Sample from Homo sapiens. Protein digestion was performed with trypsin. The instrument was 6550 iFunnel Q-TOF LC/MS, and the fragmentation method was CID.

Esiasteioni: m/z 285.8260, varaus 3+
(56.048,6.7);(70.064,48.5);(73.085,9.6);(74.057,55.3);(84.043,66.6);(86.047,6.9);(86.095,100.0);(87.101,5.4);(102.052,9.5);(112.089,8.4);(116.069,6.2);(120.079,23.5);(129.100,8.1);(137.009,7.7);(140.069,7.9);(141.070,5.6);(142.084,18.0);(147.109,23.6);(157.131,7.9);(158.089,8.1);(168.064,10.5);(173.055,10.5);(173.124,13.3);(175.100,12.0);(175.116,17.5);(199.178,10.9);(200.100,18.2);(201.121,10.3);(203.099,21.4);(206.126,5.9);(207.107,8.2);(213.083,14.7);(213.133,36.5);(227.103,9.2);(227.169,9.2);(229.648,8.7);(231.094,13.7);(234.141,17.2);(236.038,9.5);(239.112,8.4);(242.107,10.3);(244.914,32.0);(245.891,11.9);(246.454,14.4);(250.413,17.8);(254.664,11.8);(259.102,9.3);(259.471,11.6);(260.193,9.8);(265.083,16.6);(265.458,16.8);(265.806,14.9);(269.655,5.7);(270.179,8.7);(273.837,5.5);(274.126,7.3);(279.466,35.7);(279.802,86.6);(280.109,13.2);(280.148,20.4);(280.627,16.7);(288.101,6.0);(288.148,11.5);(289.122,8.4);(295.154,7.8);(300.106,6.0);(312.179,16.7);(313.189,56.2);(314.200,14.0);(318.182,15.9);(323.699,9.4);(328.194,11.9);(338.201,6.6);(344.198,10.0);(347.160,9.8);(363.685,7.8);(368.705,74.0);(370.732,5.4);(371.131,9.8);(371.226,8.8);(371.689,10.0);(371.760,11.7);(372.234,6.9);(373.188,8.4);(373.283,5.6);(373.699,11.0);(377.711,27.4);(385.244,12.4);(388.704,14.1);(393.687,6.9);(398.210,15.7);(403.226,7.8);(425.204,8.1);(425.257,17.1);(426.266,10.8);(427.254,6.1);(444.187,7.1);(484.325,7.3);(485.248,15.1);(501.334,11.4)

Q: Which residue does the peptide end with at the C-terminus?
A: Arginine [R].

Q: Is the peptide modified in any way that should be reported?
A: No, none.

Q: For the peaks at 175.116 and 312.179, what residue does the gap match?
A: Difference 137.063, in line with histidine (H) (residue mass 137.059).

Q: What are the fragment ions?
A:
- y1, 175.12
- y2, 312.18
- y3, 425.26
- y3++, 213.13
- y5++, 313.19
- y6++, 377.71
- b2, 231.09
- y1-NH3, 158.09
- y2-NH3, 295.15
- y6-H2O++, 368.71
- b2-H2O, 213.08
- a2, 203.10
- prec-NH3+++, 280.15
- Imm-E-H2O, 84.04
- Imm-L/I, 86.10

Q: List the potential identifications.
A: TESIIHR
Chance of being right: 90%
Not ruled out: none found